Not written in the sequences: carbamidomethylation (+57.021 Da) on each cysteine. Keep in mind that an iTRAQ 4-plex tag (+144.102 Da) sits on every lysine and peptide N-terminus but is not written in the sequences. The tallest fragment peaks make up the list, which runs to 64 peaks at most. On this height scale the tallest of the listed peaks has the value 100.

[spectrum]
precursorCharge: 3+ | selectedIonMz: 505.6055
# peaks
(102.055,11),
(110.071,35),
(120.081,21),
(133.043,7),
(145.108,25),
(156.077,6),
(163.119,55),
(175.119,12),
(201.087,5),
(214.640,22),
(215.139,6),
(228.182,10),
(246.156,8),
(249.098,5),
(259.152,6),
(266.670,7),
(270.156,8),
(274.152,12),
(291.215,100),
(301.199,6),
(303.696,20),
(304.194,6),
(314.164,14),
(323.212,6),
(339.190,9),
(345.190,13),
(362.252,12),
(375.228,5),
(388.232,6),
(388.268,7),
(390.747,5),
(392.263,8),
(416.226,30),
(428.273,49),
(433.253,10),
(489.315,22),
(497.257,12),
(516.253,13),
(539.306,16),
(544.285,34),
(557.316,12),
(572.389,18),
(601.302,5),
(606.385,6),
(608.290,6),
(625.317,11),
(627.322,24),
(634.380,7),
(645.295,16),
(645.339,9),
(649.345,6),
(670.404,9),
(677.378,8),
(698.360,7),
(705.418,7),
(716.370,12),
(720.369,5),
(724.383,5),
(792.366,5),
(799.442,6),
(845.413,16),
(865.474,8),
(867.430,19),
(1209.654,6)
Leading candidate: EAAQTAELEHK - 99%
Formula: C59[13C]6H107N17[15N]2O22
Monoisotopic mass: 1513.7980 Da
Mass error: -2.2 ppm
Intensity explained: 53%
Bond coverage: 10 of 10
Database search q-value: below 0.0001
Neutral mass: 1513.795 Da
Residues whose order the peaks leave open: none
Peak annotations:
- y1, 291.215
- y2, 428.273
- y2^2+, 214.640
- y3, 557.316
- y4, 670.404
- y5, 799.442
- b1, 274.152
- b2, 345.190
- b3, 416.226
- b4, 544.285
- b5, 645.339
- b6, 716.370
- b7, 845.413
- y3-18, 539.306
- y3-18^2+, 270.156
- b5-18, 627.322
- b6-18, 698.360
- a1, 246.156
- a3, 388.232
- AE internal, 201.087
- E immonium, 102.055
- H immonium, 110.071
- cleaved tag, 145.108
- y2^2+ isotope, 215.139

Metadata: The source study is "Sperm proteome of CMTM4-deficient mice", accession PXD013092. The sample under study is from Mus musculus. Sample details: material: sperm; itraq mix: Cmtm4 knockout and wild type. Enzyme used for proteolysis: trypsin. Measured on Q Exactive.